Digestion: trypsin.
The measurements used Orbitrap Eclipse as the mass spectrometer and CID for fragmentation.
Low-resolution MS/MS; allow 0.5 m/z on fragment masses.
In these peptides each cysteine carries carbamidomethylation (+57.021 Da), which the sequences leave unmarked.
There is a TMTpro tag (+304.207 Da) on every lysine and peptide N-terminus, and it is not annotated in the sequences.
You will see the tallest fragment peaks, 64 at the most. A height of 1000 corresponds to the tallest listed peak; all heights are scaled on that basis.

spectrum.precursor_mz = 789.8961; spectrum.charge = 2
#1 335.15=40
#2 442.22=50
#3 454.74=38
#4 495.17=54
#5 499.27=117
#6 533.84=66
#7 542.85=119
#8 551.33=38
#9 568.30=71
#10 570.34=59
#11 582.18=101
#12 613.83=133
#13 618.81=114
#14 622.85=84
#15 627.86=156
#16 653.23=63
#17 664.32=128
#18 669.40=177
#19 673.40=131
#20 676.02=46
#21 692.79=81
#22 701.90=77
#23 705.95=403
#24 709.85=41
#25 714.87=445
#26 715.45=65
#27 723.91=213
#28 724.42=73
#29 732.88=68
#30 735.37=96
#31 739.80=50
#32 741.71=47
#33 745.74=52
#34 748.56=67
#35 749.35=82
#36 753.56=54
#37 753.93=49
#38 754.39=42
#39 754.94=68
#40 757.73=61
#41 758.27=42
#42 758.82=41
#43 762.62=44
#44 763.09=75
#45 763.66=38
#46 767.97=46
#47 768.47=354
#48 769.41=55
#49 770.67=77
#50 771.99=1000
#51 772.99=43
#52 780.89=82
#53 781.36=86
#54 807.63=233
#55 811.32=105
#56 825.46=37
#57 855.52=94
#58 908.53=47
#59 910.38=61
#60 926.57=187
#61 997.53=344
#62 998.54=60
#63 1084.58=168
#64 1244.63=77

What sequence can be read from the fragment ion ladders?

The precursor appears at m/z 789.8961 with charge 2+; its neutral mass is 1577.778 Da.

y ions read from the C-terminal end; the starting point is water plus a proton (19.018):
y 335.15: +316.13 = possibly C(+57.02) + R (order not shown)
y 495.17: +160.02 = C(+57.02)
y 582.18: +87.01 = S
y 653.23: +71.05 = A
y 811.32: +158.09 = possibly A + S, or G + T (order not shown)
y 910.38: +99.06 = V
End of the y ladder to MH+: 668.40 = a gap that this step does not resolve

b-ion ladder, read starting at the N-terminus, from a single proton (1.007):
b1 442.22: +441.21 = H with the terminal +304.21
b2 570.34: +128.12 = Q
b3 669.40: +99.06 = V
b4 768.47: +99.07 = V
b5 855.52: +87.05 = S
b6 926.57: +71.05 = A
b7 997.53: +70.96 = A
b8 1084.58: +87.05 = S
b9 1244.63: +160.05 = C(+57.02)
Taking water and the last b ion from MH+ leaves 316.14 = possibly C(+57.02) + R (order not shown)

These singly charged ions give only part of the sequence: HQVVSAASC[316.13 Da].

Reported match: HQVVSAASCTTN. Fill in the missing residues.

316.13 = TTN (calculated 316.138)
The whole peptide comes to 1577.779 Da, against 1577.778 measured.

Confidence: near certain
Peak labels: b(11)-H2O 2+ (714.87); b(4) (768.47); b(7) (997.53); b(11) 2+ (723.91); b(6) (926.57); b(3) (669.40); b(8) (1084.58); b(10) 2+ (673.40); b(8) 2+ (542.85); b(7) 2+ (499.27); y(8) (811.32); y(5) (582.18); b(5) (855.52); b(9) 2+ (622.85); precursor-H2O 2+ (780.89); b(9) (1244.63); y(6) (653.23); y(9) (910.38); b(7) isotope (998.54); b(2) (570.34); b(4) isotope (769.41); y(4) (495.17); b(1) (442.22); b(6)-H2O (908.53); y(3) (335.15)